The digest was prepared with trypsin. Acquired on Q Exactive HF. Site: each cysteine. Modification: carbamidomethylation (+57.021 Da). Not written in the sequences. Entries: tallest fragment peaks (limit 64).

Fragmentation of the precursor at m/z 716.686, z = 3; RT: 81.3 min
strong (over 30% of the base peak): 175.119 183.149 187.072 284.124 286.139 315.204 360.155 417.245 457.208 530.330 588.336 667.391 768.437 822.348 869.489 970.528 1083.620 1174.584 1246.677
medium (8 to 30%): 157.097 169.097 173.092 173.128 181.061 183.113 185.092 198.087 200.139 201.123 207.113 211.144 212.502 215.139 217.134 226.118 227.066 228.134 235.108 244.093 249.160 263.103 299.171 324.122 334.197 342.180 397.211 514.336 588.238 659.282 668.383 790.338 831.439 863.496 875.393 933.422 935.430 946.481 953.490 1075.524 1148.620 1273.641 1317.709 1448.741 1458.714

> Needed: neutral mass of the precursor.
Taking the proton mass 1.00728 off the m/z and then multiplying by 3 gives 2147.036 Da.

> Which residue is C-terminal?
R = arginine.

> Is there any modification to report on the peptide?
No reportable modification.

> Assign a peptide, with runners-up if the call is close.
QDPPFDMAYITTTHLLER
Match confidence: 0.99
Other contenders: none

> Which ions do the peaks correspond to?
175.119 y1; 417.245 y3; 530.330 y4; 667.391 y5; 334.197 y5++; 768.437 y6; 869.489 y7; 970.528 y8; 1083.620 y9; 1246.677 y10; 1317.709 y11; 1448.741 y12; 244.093 b2; 953.490 y8-NH3; 227.066 b2-NH3; 324.122 b3-NH3; 342.180 internal-PPF; 360.155 internal-PFD; 457.208 internal-DPPF; 659.282 internal-PPFDMA

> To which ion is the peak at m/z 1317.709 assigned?
What appears at m/z 1317.709 is y11, namely the last 11 residues (AYITTTHLLER), charge 1+.

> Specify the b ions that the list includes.
b2.